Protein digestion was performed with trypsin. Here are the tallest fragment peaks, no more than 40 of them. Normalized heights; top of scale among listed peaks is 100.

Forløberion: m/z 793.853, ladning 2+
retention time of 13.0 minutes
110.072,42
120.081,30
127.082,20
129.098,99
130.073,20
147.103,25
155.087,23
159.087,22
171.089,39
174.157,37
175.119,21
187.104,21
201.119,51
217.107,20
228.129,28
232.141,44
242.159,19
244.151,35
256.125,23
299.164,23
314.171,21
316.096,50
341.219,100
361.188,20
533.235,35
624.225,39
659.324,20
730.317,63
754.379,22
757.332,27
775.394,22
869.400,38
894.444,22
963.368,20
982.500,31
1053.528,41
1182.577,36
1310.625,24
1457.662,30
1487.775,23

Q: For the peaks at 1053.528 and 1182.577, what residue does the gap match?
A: A difference of 129.049 is observed; it matches glutamate (E), residue mass 129.043.

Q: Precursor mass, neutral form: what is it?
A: 1585.691 Da, found by subtracting 1.00728 from the m/z and multiplying the difference by 2.

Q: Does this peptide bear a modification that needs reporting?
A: Yes, it bears oxidation on M2.

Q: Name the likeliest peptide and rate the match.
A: EM[+15.9949]GAEALDNYTQTK
Chance of being right: 99%

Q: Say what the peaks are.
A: b3-H2O = 316.096, y9 = 1053.528, y7 = 869.400, y10 = 1182.577, y8 = 982.500, y13 = 1457.662, y12 = 1310.625, y6 = 754.379, internal EAL = 314.171

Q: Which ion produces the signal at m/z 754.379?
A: The peak at m/z 754.379 comes from y6, that is, the last 6 residues (NYTQTK), charge 1+.

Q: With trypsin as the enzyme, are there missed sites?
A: The peptide contains none.

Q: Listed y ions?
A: y6, y7, y8, y9, y10, y12 and y13.